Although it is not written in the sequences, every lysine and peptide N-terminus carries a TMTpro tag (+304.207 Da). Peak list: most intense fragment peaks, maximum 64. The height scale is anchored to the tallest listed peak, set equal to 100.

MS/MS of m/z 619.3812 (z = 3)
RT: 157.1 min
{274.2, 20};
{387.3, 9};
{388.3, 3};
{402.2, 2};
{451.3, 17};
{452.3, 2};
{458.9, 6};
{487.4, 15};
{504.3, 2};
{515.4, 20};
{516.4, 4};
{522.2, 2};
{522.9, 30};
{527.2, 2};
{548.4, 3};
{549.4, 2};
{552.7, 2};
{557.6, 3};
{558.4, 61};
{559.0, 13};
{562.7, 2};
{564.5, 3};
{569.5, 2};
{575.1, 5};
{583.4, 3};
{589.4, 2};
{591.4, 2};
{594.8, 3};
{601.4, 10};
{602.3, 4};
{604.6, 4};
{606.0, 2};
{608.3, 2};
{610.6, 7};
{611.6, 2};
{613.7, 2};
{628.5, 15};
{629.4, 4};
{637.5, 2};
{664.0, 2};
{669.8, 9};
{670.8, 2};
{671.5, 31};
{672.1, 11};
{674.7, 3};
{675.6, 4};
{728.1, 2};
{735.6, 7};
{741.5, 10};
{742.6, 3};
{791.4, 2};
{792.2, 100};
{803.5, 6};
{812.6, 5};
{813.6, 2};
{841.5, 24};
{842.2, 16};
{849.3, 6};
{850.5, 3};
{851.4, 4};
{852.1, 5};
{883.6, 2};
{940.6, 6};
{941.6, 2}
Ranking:
  AAGLGELGAALLQLVR | 90%
Chemical formula: C77[13C]7H147N21[15N]2O23; Calculated monoisotopic mass: 1855.1216 Da; Error: +0.1 ppm; Share of listed intensity explained: 67%; Protein's organism: Homo sapiens; Observed mass: 1855.122 Da; Residues the ladder does not order: A1-G3, L4-E6
Annotation: 274.2: y2 | 387.3: y3 | 515.4: y4 | 628.5: y5 | 741.5: y6 | 812.6: y7 | 883.6: y8 | 940.6: y9 | 504.3: b3 | 803.5: b6 | 487.4: b8 2+ | 522.9: b9 2+ | 558.4: b10 2+ | 671.5: b12 2+ | 792.2: b14 2+ | 841.5: b15 2+ | 388.3: y3 isotope | 516.4: y4 isotope | 629.4: y5 isotope | 742.6: y6 isotope | 813.6: y7 isotope | 941.6: y9 isotope

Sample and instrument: The sample is from Homo sapiens. The sample: strain: HEK293T; material: cultured cells; extract: AHA-labelled newly synthesized proteins, streptavidin enrichment. Proteins were proteolysed with trypsin. How were the spectra acquired? On Orbitrap Fusion Lumos, using CID. MS2 resolution: low (0.5 m/z tolerance).